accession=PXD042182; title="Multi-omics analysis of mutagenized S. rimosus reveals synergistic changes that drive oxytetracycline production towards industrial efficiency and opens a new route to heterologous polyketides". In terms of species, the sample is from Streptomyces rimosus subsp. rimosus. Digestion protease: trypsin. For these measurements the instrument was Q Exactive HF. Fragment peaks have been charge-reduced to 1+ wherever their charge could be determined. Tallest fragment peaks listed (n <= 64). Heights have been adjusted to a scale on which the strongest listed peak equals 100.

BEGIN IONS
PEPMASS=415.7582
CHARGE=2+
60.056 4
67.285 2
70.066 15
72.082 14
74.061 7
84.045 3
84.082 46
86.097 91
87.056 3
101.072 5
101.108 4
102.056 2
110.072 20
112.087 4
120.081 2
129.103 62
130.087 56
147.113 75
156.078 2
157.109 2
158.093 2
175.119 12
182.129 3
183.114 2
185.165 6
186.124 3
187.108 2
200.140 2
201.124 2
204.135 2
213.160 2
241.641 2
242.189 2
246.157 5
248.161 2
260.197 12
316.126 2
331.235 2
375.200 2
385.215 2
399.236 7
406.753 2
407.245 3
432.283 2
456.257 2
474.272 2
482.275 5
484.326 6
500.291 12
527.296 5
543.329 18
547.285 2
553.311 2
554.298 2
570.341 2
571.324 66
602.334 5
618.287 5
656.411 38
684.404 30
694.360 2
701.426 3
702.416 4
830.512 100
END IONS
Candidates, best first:
  RIETALK (fairly high, 95%)
Formula: C36H67N11O11
Calculated monoisotopic mass: 829.5022 Da
Share of listed intensity explained: 79%
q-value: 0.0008
Source protein: Ribonuclease E (rne, A0ABY3Z6B9)
Order not shown by the fragments: R1-E3
Peaks accounted for:
- 830.512: p
- 86.097: Imm-L/I
- 147.113: y1
- 571.324: b5
- 129.103: y1-H2O
- 130.087: y1-NH3
- 84.082: Imm-K-NH3
- 656.411: a6
- 684.404: b6
- 543.329: a5
- 260.197: y2
- 74.061: Imm-T
- 399.236: b3
- 482.275: b4-H2O
- 112.087: Imm-R-NH3
- 101.108: Imm-K
- 407.245: p-NH3^2+
- 84.045: Imm-E-H2O
- 242.189: y2-H2O
- 241.641: b4-H2O^2+
- 554.298: b5-NH3
- 553.311: b5-H2O
- 406.753: p-H2O^2+
- 102.056: Imm-E
- 331.235: y3
- 432.283: y4